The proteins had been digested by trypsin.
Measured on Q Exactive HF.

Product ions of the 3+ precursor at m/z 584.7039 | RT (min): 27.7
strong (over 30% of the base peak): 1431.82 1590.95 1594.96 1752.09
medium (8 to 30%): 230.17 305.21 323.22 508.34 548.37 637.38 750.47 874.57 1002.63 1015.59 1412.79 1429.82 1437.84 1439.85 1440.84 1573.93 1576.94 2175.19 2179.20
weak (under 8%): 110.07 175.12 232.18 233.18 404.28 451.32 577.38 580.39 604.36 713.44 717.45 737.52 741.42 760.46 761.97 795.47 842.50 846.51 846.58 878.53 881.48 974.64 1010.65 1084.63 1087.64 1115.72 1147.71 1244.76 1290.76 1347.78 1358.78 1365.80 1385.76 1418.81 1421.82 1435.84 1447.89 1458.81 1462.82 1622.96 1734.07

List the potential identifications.
[+304.2071]-K[+304.2071]HQLEGK[+304.2071]
Posterior probability: 0.99

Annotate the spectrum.
110.07 is immonium H, 305.21 is intact tag, 451.32 is y1, 508.34 is y2, 637.38 is y3, 737.52 is b1, 750.47 is y4, 846.58 is a2, 874.57 is b2, 878.53 is y5, 974.64 is a3, 1002.63 is b3, 1015.59 is y6, 1115.72 is b4, 1244.76 is b5, 1752.09 is parent

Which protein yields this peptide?
Intersectin-1 (Itsn1, Q9WVE9), residues 488 to 494.

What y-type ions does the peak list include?
y1, y2, y3, y4, y5 and y6.

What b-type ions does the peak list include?
b1, b2, b3, b4 and b5.

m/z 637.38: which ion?
m/z 637.38 = y3; the last 3 residues (EGK), charge 1+.